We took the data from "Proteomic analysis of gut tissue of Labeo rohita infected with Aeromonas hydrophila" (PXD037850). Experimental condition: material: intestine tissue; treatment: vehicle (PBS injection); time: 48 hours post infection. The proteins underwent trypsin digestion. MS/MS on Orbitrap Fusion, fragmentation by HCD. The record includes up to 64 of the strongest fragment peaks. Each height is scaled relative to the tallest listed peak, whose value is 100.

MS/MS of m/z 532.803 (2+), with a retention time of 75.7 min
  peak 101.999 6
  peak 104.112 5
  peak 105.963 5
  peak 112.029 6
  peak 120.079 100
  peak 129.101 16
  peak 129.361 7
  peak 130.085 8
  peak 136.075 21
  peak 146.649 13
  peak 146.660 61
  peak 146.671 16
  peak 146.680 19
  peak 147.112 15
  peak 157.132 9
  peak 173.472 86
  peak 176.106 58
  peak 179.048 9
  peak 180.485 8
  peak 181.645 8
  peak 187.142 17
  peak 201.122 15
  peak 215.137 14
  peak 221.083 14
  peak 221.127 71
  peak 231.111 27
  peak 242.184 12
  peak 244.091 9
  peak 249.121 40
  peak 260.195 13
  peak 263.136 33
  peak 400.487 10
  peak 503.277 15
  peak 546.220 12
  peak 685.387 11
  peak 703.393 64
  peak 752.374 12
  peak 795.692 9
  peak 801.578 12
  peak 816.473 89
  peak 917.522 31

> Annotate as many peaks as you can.
y1: 147.112
y2: 260.195
y4: 503.277
y6: 703.393
y7: 816.473
y8: 917.522
b2: 249.121
y1-H2O: 129.101
y1-NH3: 130.085
y2-H2O: 242.184
y6-H2O: 685.387
b2-H2O: 231.111
a2: 221.127
internal TL-CO: 187.142
internal LS: 201.122
internal TL: 215.137
internal QD: 244.091
F immonium: 120.079

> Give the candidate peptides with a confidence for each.
FTLSLQDLK
P(correct): 0.99

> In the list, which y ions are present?
y1, y2, y4, y6, y7 and y8.

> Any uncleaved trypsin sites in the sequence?
No, none.

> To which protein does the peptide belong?
Peroxisomal bifunctional enzyme (ROHU_019571, A0A498NB48), residues 361 to 369; number of other genes with the same peptide: 1.